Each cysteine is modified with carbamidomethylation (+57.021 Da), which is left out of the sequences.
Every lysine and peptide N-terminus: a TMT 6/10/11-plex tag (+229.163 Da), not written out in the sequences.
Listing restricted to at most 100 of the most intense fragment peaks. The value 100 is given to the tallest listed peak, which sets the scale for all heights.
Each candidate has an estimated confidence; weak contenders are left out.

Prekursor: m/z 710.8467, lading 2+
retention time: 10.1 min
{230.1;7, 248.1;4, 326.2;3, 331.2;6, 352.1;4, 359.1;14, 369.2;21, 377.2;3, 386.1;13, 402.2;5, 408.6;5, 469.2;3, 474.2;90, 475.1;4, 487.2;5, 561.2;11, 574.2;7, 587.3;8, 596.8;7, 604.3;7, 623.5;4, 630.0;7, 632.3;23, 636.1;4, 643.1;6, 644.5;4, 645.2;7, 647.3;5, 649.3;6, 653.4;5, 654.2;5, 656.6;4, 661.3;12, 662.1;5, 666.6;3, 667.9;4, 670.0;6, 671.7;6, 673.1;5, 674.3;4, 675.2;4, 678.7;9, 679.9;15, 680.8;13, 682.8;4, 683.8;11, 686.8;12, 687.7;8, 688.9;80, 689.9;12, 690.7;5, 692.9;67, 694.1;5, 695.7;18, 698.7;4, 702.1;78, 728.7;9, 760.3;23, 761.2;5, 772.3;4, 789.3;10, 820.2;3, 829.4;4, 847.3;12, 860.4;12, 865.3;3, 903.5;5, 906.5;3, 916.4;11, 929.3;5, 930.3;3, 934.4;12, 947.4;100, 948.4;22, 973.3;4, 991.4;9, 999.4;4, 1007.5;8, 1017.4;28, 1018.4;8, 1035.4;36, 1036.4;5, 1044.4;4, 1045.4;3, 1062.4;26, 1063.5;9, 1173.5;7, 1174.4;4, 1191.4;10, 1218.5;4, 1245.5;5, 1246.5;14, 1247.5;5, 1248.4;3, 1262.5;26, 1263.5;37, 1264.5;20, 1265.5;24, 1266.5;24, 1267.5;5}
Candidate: EDSAQSSTPNR - confident, 99%
Modifications: only the fixed ones
Formula: C53[13C]4H94N17[15N]O24
Theoretical neutral mass: 1419.6793 Da
Protein match: Calmodulin-regulated spectrin-associated protein 2 (Camsap2, Q8C1B1)
Residues: 422-432
Measured neutral mass: 1419.679 Da
Order taken from the database: P9-N10
Peaks accounted for:
947.4  y9
474.2  b2
702.1  p-H2O^2
1035.4  b8
1017.4  b8-H2O
1062.4  y10
632.3  b4
760.3  b5
948.4  y9 M+1
369.2  y3-NH3
359.1  b1
1246.5  b10
386.1  y3
847.3  b6
934.4  b7
661.3  y6
860.4  y8
561.2  b3
916.4  b7-H2O
789.3  y7
1063.5  y10 M+1
574.2  y5
604.3  a4
761.2  b5 M+1
662.1  y6 M+1
929.3  y9-H2O
1247.5  b10 M+1
487.2  y4
1036.4  b8 M+1
829.4  b6-H2O
475.1  b2 M+1
1044.4  y10-H2O
772.3  y7-NH3
1218.5  a10
469.2  y4-H2O
930.3  y9-H2O M+1

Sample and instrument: The analysed material came from Mus musculus. For digestion, trypsin was used. Instrument used: Orbitrap Fusion Lumos. Fragmentation used: CID. Low-resolution MS/MS; allow 0.5 m/z on fragment masses.